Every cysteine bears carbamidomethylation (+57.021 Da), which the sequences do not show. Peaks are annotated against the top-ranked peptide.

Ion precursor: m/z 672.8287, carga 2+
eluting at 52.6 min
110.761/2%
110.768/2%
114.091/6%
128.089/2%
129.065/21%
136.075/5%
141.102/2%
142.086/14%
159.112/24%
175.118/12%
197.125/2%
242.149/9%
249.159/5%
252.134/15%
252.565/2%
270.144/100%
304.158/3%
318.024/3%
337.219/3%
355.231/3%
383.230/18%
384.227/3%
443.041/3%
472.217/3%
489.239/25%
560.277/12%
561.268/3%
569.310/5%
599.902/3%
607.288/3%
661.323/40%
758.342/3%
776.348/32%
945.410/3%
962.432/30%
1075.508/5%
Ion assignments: 661.323 (y(6)), 776.348 (y(7)), 962.432 (y(8)), 489.239 (y(4)), 129.065 (AG internal), 383.230 (b(3)), 560.277 (y(5)), 175.118 (y(1)), 569.310 (b(4)), 355.231 (a(3)), 945.410 (y(8)-NH3), 758.342 (y(7)-H2O), 304.158 (y(2)), 472.217 (y(4)-NH3)
Hits:
#1 (ac)-LQVWDTAGQER	very high
Modifications: acetylation on the N-terminus
Precursor mass error: -3.1 ppm
Backbone bonds with an ion: 7 of 10
From protein: Ras-related protein Rab-13 (RAB13, P51153)
Position in protein: 59-69
Organism: Homo sapiens
Neutral mass: 1343.643 Da
Order not fixed by the main ion series: L1-V3, G8-Q9

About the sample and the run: Sample organism: Homo sapiens. Protease for the digest: trypsin. MS/MS fragmentation: HCD.